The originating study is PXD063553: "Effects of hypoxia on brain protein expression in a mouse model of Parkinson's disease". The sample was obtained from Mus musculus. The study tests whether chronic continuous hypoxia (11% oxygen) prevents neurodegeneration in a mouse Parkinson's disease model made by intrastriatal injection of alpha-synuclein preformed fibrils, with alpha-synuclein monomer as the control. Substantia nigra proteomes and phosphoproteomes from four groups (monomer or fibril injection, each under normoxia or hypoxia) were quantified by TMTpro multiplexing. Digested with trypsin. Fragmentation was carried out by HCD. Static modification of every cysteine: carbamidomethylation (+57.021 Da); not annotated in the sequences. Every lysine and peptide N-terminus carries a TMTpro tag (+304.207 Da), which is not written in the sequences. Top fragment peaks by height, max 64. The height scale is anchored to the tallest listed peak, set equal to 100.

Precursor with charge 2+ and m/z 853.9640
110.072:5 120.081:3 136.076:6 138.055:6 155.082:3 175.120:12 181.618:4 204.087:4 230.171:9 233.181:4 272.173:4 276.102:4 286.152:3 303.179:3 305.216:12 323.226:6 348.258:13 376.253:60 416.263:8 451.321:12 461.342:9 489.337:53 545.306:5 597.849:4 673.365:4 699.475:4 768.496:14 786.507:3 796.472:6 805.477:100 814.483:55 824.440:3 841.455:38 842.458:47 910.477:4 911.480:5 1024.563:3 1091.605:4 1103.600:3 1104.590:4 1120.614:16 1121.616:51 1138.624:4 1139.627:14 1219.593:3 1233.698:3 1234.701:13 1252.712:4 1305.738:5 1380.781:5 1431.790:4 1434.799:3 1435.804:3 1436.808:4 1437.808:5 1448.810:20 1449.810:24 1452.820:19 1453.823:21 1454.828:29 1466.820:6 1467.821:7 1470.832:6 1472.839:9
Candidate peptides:
#1 ALPLS[Phospho]PAQELQR (firm)
Mods: phosphorylation on S5 | Monoisotopic mass: 1705.9089 Da | Error: +2.7 ppm | Matched intensity: 32% | Bonds covered: 9 of 11 | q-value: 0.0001 | Neutral mass: 1705.913 Da | Stretches of unproven order: P3-L4, P6-A7
Matched peaks:
110.072 5 n/a
120.081 3 n/a
136.076 6 n/a
138.055 6 n/a
155.082 3 n/a
175.120 12 y1+
181.618 4 n/a
204.087 4 n/a
230.171 9 n/a
233.181 4 n/a
272.173 4 n/a
276.102 4 n/a
286.152 3 y2-NH3+
303.179 3 y2+
305.216 12 cleaved tag
323.226 6 n/a
348.258 13 a1+
376.253 60 b1+
416.263 8 y3+
451.321 12 n/a
461.342 9 a2+
489.337 53 b2+
545.306 5 y4+
597.849 4 n/a
673.365 4 y5+
699.475 4 b4+
768.496 14 b5-H3PO4+
786.507 3 n/a
796.472 6 n/a
805.477 100 n/a
814.483 55 n/a
824.440 3 n/a
841.455 38 y7+
842.458 47 n/a
910.477 4 y8-H3PO4+
911.480 5 n/a
1024.563 3 n/a
1091.605 4 n/a
1103.600 3 n/a
1104.590 4 n/a
1120.614 16 y10-H3PO4+
1121.616 51 n/a
1138.624 4 n/a
1139.627 14 n/a
1219.593 3 n/a
1233.698 3 y11-H3PO4+
1234.701 13 n/a
1252.712 4 n/a
1305.738 5 n/a
1380.781 5 n/a
1431.790 4 n/a
1434.799 3 n/a
1435.804 3 n/a
1436.808 4 n/a
1437.808 5 n/a
1448.810 20 n/a
1449.810 24 n/a
1452.820 19 n/a
1453.823 21 n/a
1454.828 29 n/a
1466.820 6 n/a
1467.821 7 n/a
1470.832 6 n/a
1472.839 9 n/a